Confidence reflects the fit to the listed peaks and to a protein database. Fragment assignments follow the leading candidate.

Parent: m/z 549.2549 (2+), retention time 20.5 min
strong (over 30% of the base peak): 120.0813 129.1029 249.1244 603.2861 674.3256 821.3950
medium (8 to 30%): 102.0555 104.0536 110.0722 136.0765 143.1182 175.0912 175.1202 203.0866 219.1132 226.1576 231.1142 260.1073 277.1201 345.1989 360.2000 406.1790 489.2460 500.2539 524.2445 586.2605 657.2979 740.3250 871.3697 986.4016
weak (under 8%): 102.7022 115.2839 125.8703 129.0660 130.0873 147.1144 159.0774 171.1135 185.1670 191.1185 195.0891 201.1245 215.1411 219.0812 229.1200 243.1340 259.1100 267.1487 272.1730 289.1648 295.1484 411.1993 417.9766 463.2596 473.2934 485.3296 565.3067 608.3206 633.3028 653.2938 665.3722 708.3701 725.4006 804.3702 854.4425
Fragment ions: 102.06 a1 | 120.08 imm(F) | 175.12 y1 | 191.12 internal FA-CO | 219.11 internal FA | 249.12 a2 | 259.11 b2-H2O | 267.15 internal FF-CO | 277.12 b2 | 289.16 y2 | 295.15 internal FF | 360.20 y3 | 406.18 b3-H2O | 411.20 y7^2 | 489.25 y4 | 586.26 y5-NH3 | 603.29 y5 | 657.30 y6-NH3 | 674.33 y6 | 804.37 y7-NH3 | 821.40 y7
Likeliest peptide: EFFANEANR
Conf.: very strong
Other possibilities: none close
Formula: C48H68N14O16
Precursor error: +1.3 ppm
Explained intensity: 57%
Bonds covered: 7 of 8
From protein: DNA ligase (ligA, A0A4P6HS16)
Residues whose order the peaks leave open: E1-F2

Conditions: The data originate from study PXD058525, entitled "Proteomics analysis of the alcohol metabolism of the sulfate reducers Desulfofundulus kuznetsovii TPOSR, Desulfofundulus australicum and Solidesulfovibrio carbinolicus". enzyme=trypsin. The measurements used Orbitrap Exploris 480 as the mass spectrometer and HCD for fragmentation.